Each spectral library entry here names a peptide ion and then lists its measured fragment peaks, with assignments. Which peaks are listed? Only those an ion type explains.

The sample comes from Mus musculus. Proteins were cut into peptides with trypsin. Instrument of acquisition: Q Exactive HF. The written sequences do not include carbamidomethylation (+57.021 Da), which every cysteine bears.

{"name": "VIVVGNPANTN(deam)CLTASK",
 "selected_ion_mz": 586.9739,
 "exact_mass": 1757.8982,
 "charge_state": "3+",
 "mz_values": [129.1025, 185.1651, 213.1598, 271.1403, 305.1815, 312.2283, 357.1586, 368.1925, 370.2097, 375.1686, 406.2320, 411.2969, 468.3157, 519.3141, 580.2716, 582.3600, 589.2833, 662.3268, 679.3414, 794.3729, 895.4269, 991.4642, 1009.4664],
 "intensity_values": [3601, 10000, 6147, 1956, 934, 1924, 905, 484, 1143, 805, 1448, 644, 615, 1223, 459, 1556, 729, 579, 2124, 1547, 614, 1249, 1912],
 "annotation": ["y1-H2O", "a2", "b2", "VGN internal", "y3", "b3", "CLT-H2O internal", "VGNP internal", "VVGN internal", "CLT internal", "y4", "b4", "b5", "y5", "y11-H2O++", "b6", "y11++", "y6-NH3", "y6", "y7", "y8", "y9-H2O", "y9"]}
Chance of being right: 98%